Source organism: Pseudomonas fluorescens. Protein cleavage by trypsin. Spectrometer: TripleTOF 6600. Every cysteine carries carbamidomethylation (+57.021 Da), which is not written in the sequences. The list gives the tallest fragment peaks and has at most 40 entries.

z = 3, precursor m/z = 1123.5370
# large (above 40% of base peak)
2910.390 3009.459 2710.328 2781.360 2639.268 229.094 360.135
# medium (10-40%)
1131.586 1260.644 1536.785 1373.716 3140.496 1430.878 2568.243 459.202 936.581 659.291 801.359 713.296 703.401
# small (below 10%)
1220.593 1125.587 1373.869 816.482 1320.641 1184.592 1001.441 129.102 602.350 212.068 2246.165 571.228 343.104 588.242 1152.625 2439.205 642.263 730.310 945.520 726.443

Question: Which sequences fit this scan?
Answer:
* NNMVEAAAEASEELMNKYLEGEELTNVEIK | 0.99

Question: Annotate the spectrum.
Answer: 129.10 [y1-H2O+] | 212.07 [b2-NH3+] | 229.09 [b2+] | 343.10 [b3-NH3+] | 360.14 [b3+] | 459.20 [b4+] | 571.23 [b5-NH3+] | 588.24 [b5+] | 602.35 [y5+] | 642.26 [b6-NH3+] | 659.29 [b6+] | 703.40 [y6+] | 713.30 [b7-NH3+] | 730.31 [b7+] | 801.36 [b8+] | 816.48 [y7+] | 945.52 [y8+] | 1001.44 [b10+] | 1131.59 [y10+] | 1184.59 [y20++] | 1260.64 [y11+] | 1373.72 [y12+] | 1536.79 [y13+] | 2439.21 [y21+] | 2568.24 [y22+] | 2639.27 [y23+] | 2710.33 [y24+] | 2781.36 [y25+] | 2910.39 [y26+] | 3009.46 [y27+] | 3140.50 [y28+]

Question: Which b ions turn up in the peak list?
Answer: b2, b3, b4, b5, b6, b7, b8 and b10.